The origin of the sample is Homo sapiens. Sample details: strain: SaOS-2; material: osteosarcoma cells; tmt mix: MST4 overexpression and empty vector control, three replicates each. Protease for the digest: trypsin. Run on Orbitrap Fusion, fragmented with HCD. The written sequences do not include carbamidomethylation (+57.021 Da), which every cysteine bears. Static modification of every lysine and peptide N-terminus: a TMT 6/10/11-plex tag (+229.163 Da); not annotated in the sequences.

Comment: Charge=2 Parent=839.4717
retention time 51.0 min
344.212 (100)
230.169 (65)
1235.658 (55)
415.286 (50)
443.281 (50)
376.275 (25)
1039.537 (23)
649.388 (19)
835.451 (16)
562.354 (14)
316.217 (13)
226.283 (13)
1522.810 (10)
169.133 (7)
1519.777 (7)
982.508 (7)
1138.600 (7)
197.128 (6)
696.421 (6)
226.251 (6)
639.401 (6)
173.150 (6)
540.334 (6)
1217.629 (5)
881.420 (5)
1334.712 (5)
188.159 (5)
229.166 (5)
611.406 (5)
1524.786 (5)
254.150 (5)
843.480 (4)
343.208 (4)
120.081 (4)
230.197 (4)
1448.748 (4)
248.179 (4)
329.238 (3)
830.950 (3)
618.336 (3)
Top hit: NVPVGFGESWK (99%)
Modified residues: only the fixed ones
Elemental formula: C73[13C]8H122N16[15N]2O20
Calculated mass: 1676.9292 Da
Precursor error: -0.2 ppm
Intensity explained: 86%
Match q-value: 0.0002
Neutral mass: 1676.929 Da
Peak assignments:
120.081,F immonium
169.133,VP-CO internal
197.128,VP internal
230.169,cleaved tag
254.150,PVG internal
316.217,a_1
344.212,b_1
376.275,y_1
415.286,a_2
443.281,b_2
540.334,b_3
562.354,y_2
611.406,a_4
618.336,y_9²⁺
639.401,b_4
649.388,y_3
696.421,b_5
830.950,parent-NH3²⁺
835.451,y_5
843.480,b_6
982.508,y_6
1039.537,y_7
1138.600,y_8
1235.658,y_9
1334.712,y_10